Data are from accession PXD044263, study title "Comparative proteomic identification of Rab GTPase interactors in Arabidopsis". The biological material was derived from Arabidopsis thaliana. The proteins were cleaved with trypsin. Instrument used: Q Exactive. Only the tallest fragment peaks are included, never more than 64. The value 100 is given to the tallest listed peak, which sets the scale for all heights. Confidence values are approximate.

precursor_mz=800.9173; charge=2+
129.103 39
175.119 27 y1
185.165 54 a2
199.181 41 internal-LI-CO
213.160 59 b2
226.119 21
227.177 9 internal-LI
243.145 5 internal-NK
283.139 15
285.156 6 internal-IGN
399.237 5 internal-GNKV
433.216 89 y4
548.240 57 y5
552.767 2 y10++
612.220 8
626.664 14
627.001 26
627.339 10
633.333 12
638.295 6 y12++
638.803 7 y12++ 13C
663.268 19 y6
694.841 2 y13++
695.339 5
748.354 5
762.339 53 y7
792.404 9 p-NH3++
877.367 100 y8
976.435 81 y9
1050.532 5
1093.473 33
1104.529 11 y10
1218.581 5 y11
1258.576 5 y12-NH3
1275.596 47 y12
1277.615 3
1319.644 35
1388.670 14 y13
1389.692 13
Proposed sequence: VLIGNKVDVDDGNSR
Estimated confidence: 99%
Modifications: none
Calculated mass: 1599.8216 Da
Explained intensity: 74%
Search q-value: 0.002
Measured neutral mass: 1599.820 Da
Order not shown by the fragments: V1-L2, G12-S14